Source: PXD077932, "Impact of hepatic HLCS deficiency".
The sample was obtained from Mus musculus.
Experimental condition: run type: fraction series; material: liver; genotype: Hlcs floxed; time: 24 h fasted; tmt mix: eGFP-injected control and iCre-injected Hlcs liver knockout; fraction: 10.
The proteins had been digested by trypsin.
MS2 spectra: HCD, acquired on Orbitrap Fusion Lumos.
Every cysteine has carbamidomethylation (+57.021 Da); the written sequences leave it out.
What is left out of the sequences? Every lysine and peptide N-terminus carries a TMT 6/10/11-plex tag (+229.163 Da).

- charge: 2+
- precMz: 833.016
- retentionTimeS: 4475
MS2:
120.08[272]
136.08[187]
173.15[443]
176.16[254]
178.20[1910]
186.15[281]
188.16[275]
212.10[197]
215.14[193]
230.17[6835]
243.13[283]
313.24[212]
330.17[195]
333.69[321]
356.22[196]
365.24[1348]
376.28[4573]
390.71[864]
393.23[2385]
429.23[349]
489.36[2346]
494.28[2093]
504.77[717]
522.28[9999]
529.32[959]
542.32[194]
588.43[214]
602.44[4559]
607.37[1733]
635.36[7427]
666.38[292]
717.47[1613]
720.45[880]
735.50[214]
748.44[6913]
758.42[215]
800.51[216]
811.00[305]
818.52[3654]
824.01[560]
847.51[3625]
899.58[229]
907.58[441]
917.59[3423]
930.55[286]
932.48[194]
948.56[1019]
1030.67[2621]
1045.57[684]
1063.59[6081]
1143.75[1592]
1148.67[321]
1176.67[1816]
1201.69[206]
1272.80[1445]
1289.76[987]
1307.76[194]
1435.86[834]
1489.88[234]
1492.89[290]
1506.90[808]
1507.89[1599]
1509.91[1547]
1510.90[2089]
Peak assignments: b2+ = 522.28, b3+ = 635.36, b4+ = 748.44, intact tag = 230.17, b7+ = 1063.59, y1+ = 376.28, y3+ = 602.44, y5+ = 818.52, b5+ = 847.51, y6+ = 917.59, y7+ = 1030.67, b1+ = 393.23, y2+ = 489.36, a2+ = 494.28, b8+ = 1176.67, a3+ = 607.37, y4+ = 717.47, y8+ = 1143.75, y9+ = 1272.80, a1+ = 365.24, b6+ = 948.56, b9+ = 1289.76, a4+ = 720.45, b7-H2O+ = 1045.57, prec-H2O++ = 824.01, internal IVTD = 429.23, a8+ = 1148.67, b6-H2O+ = 930.55, internal EI = 243.13, y6-H2O+ = 899.58, y5-H2O+ = 800.51, internal EII = 356.22, internal TDL = 330.17, internal EI-CO = 215.14, imm Y = 136.08
Candidate: YEIIVTDLLK
Reliability: confident, 99%
Formula: C73[13C]8H135N13[15N]2O21
Calculated mass: 1664.0166 Da
Bond coverage: 9 of 9
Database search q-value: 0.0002
Protein: UDP-glucuronosyltransferase (Ugt1a6b, K9J7B2)